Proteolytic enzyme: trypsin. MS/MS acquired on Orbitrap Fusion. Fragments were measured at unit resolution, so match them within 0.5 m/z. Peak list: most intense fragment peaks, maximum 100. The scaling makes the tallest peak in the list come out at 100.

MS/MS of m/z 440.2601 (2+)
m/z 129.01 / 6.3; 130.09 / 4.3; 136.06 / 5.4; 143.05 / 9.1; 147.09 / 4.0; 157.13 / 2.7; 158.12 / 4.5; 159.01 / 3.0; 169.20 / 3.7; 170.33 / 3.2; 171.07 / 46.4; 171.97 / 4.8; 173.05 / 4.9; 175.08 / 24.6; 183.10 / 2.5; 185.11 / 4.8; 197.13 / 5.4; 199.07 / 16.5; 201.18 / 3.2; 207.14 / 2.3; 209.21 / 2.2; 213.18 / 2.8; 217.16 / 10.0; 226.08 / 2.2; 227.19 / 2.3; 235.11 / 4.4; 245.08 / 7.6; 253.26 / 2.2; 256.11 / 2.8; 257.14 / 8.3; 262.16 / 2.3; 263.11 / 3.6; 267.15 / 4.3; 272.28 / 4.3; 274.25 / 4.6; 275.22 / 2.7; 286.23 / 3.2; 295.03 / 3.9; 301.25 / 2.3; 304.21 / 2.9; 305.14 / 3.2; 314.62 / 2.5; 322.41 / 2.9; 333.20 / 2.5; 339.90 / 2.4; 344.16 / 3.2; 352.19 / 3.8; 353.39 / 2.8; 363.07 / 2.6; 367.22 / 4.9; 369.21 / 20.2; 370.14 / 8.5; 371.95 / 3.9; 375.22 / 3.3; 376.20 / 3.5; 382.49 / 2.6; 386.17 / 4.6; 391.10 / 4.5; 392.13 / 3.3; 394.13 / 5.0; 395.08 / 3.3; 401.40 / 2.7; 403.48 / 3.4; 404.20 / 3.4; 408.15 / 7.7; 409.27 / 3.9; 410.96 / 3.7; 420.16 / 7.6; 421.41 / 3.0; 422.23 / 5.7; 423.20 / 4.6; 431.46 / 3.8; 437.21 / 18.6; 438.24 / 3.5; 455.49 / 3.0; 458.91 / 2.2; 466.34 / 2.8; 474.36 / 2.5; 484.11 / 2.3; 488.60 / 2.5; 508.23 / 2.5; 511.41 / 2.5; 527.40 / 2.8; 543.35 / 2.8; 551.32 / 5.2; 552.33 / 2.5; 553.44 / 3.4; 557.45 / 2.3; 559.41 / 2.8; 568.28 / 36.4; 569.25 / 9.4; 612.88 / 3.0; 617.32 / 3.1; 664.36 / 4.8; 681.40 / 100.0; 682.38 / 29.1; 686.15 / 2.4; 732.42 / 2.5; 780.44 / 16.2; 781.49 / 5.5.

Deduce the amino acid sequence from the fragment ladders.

The precursor, m/z 440.2601 with charge state 2+, has neutral mass 878.506 Da.

In the y series, reading runs from the C-terminus and begins at water plus a proton (19.018):
y1 175.08: +156.06 = R
y2 274.25: +99.17 = V
y3 437.21: +162.96 = Y
y4 568.28: +131.07 = M
y5 681.40: +113.12 = L/I
y6 780.44: +99.04 = V
Difference between MH+ and the last y ion: 99.07 = V

It matches VVLMYVR, which is 878.505 Da by calculation. The masses do not tell L from I, so that choice is not read from the ladders.

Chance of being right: 99%
Annotation: 175.08 -> y1, 274.25 -> y2, 437.21 -> y3, 568.28 -> y4, 681.40 -> y5, 780.44 -> y6, 199.07 -> b2, 157.13 -> y1-H2O, 257.14 -> y2-NH3, 664.36 -> y5-NH3, 171.07 -> a2, 136.06 -> Imm-Y, 438.24 -> y3 13C, 569.25 -> y4 13C, 682.38 -> y5 13C, 781.49 -> y6 13C